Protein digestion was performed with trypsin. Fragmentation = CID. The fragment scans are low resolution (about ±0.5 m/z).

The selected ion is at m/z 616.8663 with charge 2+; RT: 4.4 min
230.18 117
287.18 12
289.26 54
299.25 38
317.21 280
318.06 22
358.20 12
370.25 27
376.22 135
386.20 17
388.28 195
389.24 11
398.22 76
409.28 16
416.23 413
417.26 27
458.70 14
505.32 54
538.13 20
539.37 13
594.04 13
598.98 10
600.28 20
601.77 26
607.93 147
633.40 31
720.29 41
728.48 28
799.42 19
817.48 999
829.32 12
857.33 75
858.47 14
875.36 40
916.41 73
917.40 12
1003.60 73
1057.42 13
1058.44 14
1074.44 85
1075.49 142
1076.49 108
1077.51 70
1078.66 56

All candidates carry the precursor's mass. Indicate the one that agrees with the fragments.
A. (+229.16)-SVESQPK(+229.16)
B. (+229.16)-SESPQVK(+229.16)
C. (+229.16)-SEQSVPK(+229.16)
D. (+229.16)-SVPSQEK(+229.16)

D; (+229.16)-SVPSQEK(+229.16). Match counts for b and y ions: 9 for A, 5 for B, 5 for C and 13 for D.

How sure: 99%
Ion assignments: y5 at 817.48, b2 at 416.23, b1 at 317.21, a2 at 388.28, prec-H2O++ at 607.93, y1 at 376.22, b2-H2O at 398.22, b6 at 857.33, y6 at 916.41, a1 at 289.26, y2 at 505.32, y4 at 720.29, y3 at 633.40, b5 at 728.48, b2 M+1 at 417.26, b6 M+1 at 858.47, y6 M+1 at 917.40